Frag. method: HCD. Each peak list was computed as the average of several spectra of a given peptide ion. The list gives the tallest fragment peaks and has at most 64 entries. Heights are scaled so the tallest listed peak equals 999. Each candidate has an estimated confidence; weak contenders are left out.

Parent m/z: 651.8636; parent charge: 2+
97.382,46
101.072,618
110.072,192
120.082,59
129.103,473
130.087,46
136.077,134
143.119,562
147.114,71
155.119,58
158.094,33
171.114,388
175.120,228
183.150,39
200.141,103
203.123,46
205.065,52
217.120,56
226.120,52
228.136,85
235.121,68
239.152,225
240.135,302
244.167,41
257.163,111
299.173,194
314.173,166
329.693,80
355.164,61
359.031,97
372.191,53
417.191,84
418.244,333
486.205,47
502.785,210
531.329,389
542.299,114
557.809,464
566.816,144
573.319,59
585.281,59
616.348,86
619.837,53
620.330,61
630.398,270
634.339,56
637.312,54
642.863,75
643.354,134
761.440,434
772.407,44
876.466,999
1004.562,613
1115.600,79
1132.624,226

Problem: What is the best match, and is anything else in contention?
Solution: AVQKDMVIGSVR (0.99)

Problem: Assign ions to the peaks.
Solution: y_1 (175.120) | y_4 (418.244) | y_5 (531.329) | y_6 (630.398) | y_7 (761.440) | y_8 (876.466) | y_9 (1004.562) | y_9++ (502.785) | y_10 (1132.624) | y_10++ (566.816) | y_11++ (616.348) | b_2 (171.114) | b_3 (299.173) | b_5 (542.299) | b_7 (772.407) | y_1-NH3 (158.094) | y_2-NH3 (257.163) | y_10-NH3 (1115.600) | y_10-H2O++ (557.809) | a_2 (143.119) | parent-H2O++ (642.863) | parent-NH3++ (643.354) | internal-VQ-CO (200.141) | internal-VQ (228.136) | internal-QKD (372.191) | Imm-Q (101.072)

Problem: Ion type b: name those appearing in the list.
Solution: b2, b3, b5 and b7.

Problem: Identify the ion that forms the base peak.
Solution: The peak at m/z 876.466 is assigned to y_8, which represents the last 8 residues (DMVIGSVR), charge 1+.